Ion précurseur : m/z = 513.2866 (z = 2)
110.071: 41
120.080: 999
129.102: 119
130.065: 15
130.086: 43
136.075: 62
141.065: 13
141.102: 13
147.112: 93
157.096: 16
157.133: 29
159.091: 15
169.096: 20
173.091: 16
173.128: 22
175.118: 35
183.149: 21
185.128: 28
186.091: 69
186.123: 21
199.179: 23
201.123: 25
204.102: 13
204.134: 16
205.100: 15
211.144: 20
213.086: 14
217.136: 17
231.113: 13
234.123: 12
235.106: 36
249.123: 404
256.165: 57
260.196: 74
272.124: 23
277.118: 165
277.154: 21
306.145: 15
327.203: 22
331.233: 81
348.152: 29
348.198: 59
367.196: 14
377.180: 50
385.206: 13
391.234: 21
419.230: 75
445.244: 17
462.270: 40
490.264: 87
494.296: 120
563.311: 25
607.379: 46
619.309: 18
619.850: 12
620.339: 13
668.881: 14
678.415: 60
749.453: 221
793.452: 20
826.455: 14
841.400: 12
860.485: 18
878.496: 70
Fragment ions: y1 +K = 147.112 | y2 +L = 260.196 | y3 +A = 331.233 | y4 +Y = 494.296 | y5 +I = 607.379 | y6 +A = 678.415 | y7 +A = 749.453 | y8 +E = 878.496 | b2 +FE = 277.118 | b3 +A = 348.152 | y1-H2O = 129.102 | y1-NH3 = 130.086 | y8-H2O = 860.485 | a2 = 249.123 | int(AI-CO) = 157.133 | int(AI) = 185.128 | int(YA) = 235.106 | int(AAI) = 256.165 | int(EAA) = 272.124 | int(IY) = 277.154 | int(EAAI) = 385.206 | int(AAIY) = 419.230 | immonium F = 120.080 | immonium Y = 136.075
Best match: FEAAIYALK, 99%
Mods: none
Elemental formula: C50H76N10O13
Calculated monoisotopic mass: 1024.5593 Da
Error: -0.7 ppm
Explained intensity: 75%
Order taken from the database: none

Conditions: The proteins were cleaved with trypsin. Fragmentation by HCD; spectra measured on Orbitrap Exploris 480.